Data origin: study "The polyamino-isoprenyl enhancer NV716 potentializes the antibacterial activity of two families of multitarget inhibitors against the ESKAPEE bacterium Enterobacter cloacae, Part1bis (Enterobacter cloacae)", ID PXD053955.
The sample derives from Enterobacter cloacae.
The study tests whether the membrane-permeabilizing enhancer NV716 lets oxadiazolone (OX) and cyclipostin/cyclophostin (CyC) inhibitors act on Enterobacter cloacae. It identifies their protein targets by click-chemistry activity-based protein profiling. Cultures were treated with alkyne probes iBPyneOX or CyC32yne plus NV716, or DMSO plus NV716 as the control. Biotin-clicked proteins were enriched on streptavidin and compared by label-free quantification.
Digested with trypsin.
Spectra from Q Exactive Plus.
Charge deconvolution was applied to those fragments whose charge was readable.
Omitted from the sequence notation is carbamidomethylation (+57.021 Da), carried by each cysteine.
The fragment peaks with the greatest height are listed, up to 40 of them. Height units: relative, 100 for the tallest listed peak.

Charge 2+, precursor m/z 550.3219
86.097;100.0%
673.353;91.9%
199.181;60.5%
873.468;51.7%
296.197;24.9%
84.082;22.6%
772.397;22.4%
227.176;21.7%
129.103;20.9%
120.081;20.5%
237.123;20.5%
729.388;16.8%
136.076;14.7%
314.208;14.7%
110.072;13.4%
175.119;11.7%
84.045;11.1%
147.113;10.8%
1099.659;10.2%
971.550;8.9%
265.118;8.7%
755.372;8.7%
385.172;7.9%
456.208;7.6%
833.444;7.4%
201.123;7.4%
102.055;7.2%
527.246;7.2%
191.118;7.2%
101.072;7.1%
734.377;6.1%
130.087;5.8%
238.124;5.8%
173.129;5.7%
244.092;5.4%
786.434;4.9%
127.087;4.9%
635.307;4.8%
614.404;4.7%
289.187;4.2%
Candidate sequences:
- IISIPSAEAAK [near certain, 99%]
Error: +0.7 ppm
Matched intensity: 69%
Bond coverage: 5 of 10
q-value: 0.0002
Protein: DNA topoisomerase 4 subunit A (parC, A0A7H8UG55)
Location: 671-681
Taxon: Enterobacter cloacae
Order not shown by the fragments: P5-E8
Annotation: y1 at 147.113, y3 at 289.187, y7 at 673.353, y8 at 786.434, y9 at 873.468, b2 at 227.176, b3 at 314.208, y1-H2O at 129.103, y1-NH3 at 130.087, y2-NH3 at 201.123, b3-H2O at 296.197, a2 at 199.181, internal-PSAE at 385.172, internal-PSAEA at 456.208, internal-PSAEAA at 527.246, Imm-E-H2O at 84.045, Imm-K-NH3 at 84.082, Imm-L/I at 86.097, Imm-E at 102.055